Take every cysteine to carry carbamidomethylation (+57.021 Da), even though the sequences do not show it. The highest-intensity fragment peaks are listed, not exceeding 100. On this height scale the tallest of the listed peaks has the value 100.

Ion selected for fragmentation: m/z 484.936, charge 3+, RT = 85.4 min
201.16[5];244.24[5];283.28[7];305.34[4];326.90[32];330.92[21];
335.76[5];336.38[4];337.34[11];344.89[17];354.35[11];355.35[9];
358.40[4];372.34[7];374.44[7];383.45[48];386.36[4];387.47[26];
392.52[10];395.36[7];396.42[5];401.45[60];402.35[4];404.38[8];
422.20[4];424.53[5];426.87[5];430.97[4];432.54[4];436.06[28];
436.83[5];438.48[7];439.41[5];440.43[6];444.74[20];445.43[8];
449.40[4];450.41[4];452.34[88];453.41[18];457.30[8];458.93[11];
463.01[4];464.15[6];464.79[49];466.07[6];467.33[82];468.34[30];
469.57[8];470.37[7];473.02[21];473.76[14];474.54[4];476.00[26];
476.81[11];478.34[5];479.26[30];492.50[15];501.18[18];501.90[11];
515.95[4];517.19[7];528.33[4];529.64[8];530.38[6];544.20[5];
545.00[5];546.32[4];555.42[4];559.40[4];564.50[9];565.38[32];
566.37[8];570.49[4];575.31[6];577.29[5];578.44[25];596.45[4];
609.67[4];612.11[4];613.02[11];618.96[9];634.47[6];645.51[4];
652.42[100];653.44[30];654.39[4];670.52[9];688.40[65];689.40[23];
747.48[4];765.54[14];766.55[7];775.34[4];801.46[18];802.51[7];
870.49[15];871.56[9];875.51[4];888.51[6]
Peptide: SEKETLISLGFTK
Confidence in the match: 99%
Next best: none
Modifications: none | Elemental formula: C65H109N15O22 | Calculated monoisotopic mass: 1451.7872 Da | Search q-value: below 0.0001 | Protein: Large ribosomal subunit protein uL30m (A0A8W8LCD5) | Protein positions: 83-95 | Stretches of unproven order: S1-E2, K3-T5, F11-K13
Matched peaks:
  395.36 y3 +FTK
  452.34 y4 +G
  565.38 y5 +L
  652.42 y6 +S
  326.90 y6 2+
  765.54 y7 +I
  383.45 y7 2+
  618.96 y11 2+
  575.31 b5
  688.40 b6 +L
  344.89 b6 2+
  801.46 b7 +I
  401.45 b7 2+
  888.51 b8 +S
  444.74 b8 2+
  501.18 b9 2+ +L
  870.49 b8-H2O
  492.50 b9-H2O 2+
  479.26 parent-H2O 3+
  453.41 y4 isotope
  566.37 y5 isotope
  653.44 y6 isotope
  689.40 b6 isotope
  766.55 y7 isotope
  802.51 b7 isotope
  871.56 b8-H2O isotope

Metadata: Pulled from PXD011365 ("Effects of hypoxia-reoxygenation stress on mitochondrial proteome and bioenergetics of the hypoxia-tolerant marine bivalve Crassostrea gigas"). Origin (species): Magallana gigas. Experimental condition: material: gill mitochondria; extract: phosphoprotein-enriched mitochondrial proteins. Enzyme used for proteolysis: trypsin. Fragmentation was done with CID. Expect fragment mass errors of up to 0.5 m/z.